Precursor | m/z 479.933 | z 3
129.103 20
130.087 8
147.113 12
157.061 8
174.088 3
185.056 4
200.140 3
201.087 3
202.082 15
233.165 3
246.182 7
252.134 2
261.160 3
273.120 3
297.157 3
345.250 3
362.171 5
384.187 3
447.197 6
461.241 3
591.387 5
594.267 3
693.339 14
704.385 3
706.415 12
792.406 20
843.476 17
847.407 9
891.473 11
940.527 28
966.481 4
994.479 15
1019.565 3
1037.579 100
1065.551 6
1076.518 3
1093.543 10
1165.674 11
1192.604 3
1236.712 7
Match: SNAKPPHDFVVVK - 99%
Chemical formula: C66H104N18O18; Matched intensity: 86%; Bond coverage: 11 of 12; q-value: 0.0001; Protein: E3 ubiquitin-protein ligase (LOC113494342, A0A7E5VJS4); Protein's organism: Trichoplusia ni; Observed mass: 1436.777 Da
Matched peaks:
129.103 20 y1-H2O
130.087 8 y1-NH3
147.113 12 y1
157.061 8 ?
174.088 3 a2
185.056 4 b2-NH3
200.140 3 internal AK
201.087 3 ?
202.082 15 b2
233.165 3 ?
246.182 7 y2
252.134 2 ?
261.160 3 ?
273.120 3 b3
297.157 3 ?
345.250 3 y3
362.171 5 internal DFV
384.187 3 b4-NH3
447.197 6 internal PPHD
461.241 3 internal DFVV
591.387 5 y5
594.267 3 internal PPHDF
693.339 14 internal PPHDFV
704.385 3 ?
706.415 12 y6
792.406 20 ?
843.476 17 y7
847.407 9 b8
891.473 11 ?
940.527 28 y8
966.481 4 a9
994.479 15 b9
1019.565 3 y9-H2O
1037.579 100 y9
1065.551 6 a10
1076.518 3 b10-NH3
1093.543 10 b10
1165.674 11 y10
1192.604 3 b11
1236.712 7 y11

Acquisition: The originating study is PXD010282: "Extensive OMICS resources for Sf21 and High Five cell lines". Organisms in this study: Spodoptera frugiperda and Trichoplusia ni. Digestion of the proteins employed trypsin. Fragment m/z values are singly charged equivalents where a charge could be assigned, and as recorded otherwise.